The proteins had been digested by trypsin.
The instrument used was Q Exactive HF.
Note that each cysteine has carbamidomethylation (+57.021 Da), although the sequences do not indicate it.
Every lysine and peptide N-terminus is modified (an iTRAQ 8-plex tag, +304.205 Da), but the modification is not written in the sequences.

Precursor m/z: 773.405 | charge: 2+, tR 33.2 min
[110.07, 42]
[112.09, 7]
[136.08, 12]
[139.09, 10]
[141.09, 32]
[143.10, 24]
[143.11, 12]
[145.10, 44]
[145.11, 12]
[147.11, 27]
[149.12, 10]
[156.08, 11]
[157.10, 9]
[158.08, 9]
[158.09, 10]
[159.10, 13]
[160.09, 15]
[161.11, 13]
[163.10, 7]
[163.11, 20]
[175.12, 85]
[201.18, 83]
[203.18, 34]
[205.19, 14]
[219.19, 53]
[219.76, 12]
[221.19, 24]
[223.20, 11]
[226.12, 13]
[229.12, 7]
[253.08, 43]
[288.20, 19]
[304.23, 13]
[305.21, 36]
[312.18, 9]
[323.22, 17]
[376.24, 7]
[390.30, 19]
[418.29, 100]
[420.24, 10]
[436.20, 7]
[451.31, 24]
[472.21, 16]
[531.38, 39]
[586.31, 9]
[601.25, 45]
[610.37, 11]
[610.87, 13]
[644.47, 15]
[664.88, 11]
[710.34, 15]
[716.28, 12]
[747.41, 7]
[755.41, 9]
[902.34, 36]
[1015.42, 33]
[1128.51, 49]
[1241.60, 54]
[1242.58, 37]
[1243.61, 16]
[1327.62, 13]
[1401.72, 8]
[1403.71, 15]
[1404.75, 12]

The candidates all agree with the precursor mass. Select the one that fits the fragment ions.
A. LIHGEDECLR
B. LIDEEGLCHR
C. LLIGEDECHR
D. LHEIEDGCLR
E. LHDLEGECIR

C, sequence LLIGEDECHR.

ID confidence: 99%
Marked peaks: 175.12 -> y1, 312.18 -> y2, 472.21 -> y3, 601.25 -> y4, 716.28 -> y5, 902.34 -> y7, 1015.42 -> y8, 1128.51 -> y9, 418.29 -> b1, 531.38 -> b2, 644.47 -> b3, 158.09 -> y1-NH3, 390.30 -> a1, 110.07 -> imm. H, 112.09 -> imm. R-NH3